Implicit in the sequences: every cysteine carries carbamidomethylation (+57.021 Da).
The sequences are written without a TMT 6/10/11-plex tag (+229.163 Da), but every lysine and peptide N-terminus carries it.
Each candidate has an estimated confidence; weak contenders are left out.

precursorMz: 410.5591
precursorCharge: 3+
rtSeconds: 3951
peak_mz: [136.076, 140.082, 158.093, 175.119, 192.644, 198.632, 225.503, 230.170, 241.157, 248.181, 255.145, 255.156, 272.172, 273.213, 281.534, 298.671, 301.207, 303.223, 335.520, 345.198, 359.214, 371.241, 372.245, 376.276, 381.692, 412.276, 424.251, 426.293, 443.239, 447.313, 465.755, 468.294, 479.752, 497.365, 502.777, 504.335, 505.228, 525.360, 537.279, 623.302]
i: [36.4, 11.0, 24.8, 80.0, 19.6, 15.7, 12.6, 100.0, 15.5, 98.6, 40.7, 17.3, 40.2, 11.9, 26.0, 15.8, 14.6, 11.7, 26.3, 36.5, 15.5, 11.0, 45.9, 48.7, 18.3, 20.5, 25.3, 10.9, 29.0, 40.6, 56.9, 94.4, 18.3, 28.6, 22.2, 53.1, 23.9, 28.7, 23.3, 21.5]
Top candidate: DCTRPVPR
Probability: 99%
Formula: C48[13C]4H89N16[15N]O15S
Calculated mass: 1228.6549 Da
Share of listed intensity explained: 40%
Backbone bonds with an ion: 6 of 7
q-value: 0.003
Species: Homo sapiens
Stretches of unproven order: T3-R4
Peaks accounted for:
y1-NH3: 158.093
y1: 175.119
cleaved tag: 230.170
y2-NH3: 255.145
y2: 272.172
b1: 345.198
y3: 371.241
b4++: 381.692
y7++: 443.239
y4: 468.294
b6++: 479.752
b2: 505.228

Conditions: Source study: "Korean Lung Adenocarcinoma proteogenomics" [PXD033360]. Sample organism: Homo sapiens. Conditions of this sample: material: lung tissue; clinical group: never-smoker lung adenocarcinoma without EGFR or ALK alteration; extract: tryptic peptides, high-pH reversed-phase fraction, global proteome; fraction: 19. The proteins underwent trypsin digestion. MS instrument: Q Exactive | fragmentation: HCD.